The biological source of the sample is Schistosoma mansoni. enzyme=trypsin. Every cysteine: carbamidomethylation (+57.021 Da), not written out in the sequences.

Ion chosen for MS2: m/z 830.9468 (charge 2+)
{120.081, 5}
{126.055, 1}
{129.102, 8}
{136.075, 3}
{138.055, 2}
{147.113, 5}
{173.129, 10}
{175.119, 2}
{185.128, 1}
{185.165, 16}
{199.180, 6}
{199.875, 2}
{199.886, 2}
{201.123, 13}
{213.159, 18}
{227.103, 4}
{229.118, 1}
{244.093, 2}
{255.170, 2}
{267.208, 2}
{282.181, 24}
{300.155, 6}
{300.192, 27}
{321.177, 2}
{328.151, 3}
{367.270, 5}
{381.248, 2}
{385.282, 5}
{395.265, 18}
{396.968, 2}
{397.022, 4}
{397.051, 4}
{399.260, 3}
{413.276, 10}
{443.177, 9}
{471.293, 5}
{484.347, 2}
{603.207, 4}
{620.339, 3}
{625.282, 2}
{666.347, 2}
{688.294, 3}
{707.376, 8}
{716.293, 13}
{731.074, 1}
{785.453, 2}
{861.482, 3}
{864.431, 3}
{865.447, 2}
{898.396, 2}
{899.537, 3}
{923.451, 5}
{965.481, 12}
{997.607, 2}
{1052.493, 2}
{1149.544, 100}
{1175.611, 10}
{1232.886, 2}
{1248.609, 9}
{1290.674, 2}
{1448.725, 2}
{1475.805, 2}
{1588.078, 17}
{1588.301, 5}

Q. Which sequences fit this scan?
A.
#1 LVSLVPETDCLISSK - 99%

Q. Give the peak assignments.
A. y10 1149.544, b3 300.192, b3-H2O 282.181, b2 213.159, b4-H2O 395.265, a2 185.165, int PETDCL 716.293, int SL 201.123, b4 413.276, int SL-CO 173.129, y11 1248.609, int PETD 443.177, y1-H2O 129.102, y6 707.376, y8 923.451, a4 385.282, y1 147.113, int PETDC 603.207, int PE 227.103, int PET 328.151, int VSLV 399.260, y13 1448.725, y9 1052.493, y3 321.177

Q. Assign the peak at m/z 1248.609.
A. Ion y11 is the peak at m/z 1248.609: the last 11 residues (VPETDCLISSK), charge 1+.

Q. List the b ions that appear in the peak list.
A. b2, b3 and b4.